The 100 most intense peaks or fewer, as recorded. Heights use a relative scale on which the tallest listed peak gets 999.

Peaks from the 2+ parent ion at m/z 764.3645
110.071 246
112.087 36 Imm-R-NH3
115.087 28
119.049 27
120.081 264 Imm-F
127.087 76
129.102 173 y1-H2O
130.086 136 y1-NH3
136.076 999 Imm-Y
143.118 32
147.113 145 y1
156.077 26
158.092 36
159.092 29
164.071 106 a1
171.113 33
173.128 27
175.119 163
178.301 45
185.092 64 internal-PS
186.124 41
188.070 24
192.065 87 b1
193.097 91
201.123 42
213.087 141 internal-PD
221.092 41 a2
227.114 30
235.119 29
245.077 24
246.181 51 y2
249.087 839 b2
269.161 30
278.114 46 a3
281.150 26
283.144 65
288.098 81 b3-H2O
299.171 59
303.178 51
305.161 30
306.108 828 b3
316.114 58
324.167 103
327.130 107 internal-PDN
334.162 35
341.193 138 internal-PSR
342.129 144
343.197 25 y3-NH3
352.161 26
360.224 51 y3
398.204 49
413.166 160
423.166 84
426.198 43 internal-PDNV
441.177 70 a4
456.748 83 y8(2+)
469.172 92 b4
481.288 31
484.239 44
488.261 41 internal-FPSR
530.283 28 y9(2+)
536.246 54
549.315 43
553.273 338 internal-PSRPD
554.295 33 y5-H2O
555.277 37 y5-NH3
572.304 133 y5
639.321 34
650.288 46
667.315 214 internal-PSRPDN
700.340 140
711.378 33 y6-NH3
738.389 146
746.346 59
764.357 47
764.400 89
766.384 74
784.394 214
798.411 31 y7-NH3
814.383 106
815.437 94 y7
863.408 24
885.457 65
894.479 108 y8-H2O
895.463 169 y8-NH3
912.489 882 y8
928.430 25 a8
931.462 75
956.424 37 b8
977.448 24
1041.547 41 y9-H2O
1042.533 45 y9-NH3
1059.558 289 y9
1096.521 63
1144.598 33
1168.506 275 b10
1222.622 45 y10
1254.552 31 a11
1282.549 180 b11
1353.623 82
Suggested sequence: (+27.99)-YGGYFPSRPDNVK - 0.90
PTMs: formylation on the N-terminus
Elemental formula: C70H98N18O21
Theoretical neutral mass: 1526.7154 Da
Mass error: -0.6 ppm
Backbone bonds with an ion: 10 of 12
Neutral mass: 1526.714 Da
Order not fixed by the main ion series: S7-R8, P9-D10

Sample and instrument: organism=Scylla paramamosain. For digestion, trypsin was used. Spectra were acquired by HCD fragmentation; the instrument was Orbitrap Fusion Lumos.